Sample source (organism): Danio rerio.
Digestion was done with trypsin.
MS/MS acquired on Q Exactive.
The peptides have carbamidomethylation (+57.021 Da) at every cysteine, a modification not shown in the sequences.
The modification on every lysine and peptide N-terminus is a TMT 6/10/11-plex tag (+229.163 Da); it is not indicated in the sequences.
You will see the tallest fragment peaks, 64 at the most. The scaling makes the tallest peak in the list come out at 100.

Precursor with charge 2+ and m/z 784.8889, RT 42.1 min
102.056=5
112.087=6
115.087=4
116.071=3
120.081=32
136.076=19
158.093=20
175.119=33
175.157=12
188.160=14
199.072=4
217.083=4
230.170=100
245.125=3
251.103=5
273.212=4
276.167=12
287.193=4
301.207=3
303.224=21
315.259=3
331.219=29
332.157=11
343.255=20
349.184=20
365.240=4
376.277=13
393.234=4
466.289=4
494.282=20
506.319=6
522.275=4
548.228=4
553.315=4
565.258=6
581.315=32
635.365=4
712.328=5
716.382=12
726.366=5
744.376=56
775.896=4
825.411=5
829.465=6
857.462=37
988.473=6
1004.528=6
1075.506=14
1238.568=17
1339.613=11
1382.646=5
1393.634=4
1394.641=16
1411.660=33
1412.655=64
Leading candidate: TYSYLFSESSR, 99%
Mods: only the fixed ones; Chemical formula: C68[13C]4H106N15[15N]O23; Calculated mass: 1567.7721 Da; Error: -5.7 ppm; Share of listed intensity explained: 69%; Backbone bonds with an ion: 8 of 10; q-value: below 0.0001; Organism: Danio rerio; Measured neutral mass: 1567.763 Da; Order taken from the database: S7-E8
Peak labels:
mz,ion
230.170,cleaved tag
744.376,b4
857.462,b5
175.119,y1
581.315,b3
120.081,Imm-F
331.219,b1
303.224,a1
349.184,y3
494.282,b2
158.093,y1-NH3
136.076,Imm-Y
1238.568,y10
1075.506,y9
716.382,a4
332.157,y3-NH3
829.465,a5
988.473,y8
1004.528,b6
565.258,y5
112.087,Imm-R-NH3
825.411,y7
251.103,internal YS
102.056,Imm-E
712.328,y6
726.366,b4-H2O
553.315,a3
217.083,internal SE
775.896,p-H2O²⁺
466.289,a2
548.228,y5-NH3
199.072,internal SE-H2O
245.125,y2-NH3